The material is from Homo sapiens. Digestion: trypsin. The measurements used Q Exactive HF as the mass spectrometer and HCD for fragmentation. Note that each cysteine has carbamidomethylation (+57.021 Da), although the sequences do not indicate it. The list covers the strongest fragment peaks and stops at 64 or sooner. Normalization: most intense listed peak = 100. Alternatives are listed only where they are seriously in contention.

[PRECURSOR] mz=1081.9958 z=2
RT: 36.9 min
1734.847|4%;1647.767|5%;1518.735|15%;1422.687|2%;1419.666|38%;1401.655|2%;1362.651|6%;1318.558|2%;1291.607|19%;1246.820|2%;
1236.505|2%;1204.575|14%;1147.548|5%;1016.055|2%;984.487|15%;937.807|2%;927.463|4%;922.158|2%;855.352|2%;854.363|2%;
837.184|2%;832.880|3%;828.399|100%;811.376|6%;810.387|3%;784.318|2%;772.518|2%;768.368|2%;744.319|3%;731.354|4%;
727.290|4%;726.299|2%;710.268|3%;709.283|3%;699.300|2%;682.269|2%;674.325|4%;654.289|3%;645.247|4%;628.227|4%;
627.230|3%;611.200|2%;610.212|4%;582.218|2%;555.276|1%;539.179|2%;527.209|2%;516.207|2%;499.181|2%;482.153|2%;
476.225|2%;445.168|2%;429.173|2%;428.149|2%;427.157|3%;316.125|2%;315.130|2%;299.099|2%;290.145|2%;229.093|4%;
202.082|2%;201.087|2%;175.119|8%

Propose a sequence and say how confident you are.
AENNSEVGASGYGVPGPTWDR, probability 99%

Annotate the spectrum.
y1 = 175.119, b2 = 201.087, int NS = 202.082, int NN = 229.093, y2 = 290.145, b3 = 315.130, int NNS = 316.125, b4 = 429.173, int ENNS = 445.168, y3 = 476.225, b5-NH3 = 499.181, b5 = 516.207, b6-H2O = 627.230, b6-NH3 = 628.227, b6 = 645.247, int PGPTWD = 654.289, y5 = 674.325, b7-H2O = 726.299, b7-NH3 = 727.290, y6 = 731.354, b7 = 744.319, b8-NH3 = 784.318, y7-H2O = 810.387, y7-NH3 = 811.376, y7 = 828.399, b9-H2O = 854.363, b9-NH3 = 855.352, y8 = 927.463, y9 = 984.487, y10 = 1147.548, y11 = 1204.575, b13 = 1236.505, y12 = 1291.607, b14-NH3 = 1318.558, y13 = 1362.651, y14-H2O = 1401.655, y14 = 1419.666, y15 = 1518.735, y16 = 1647.767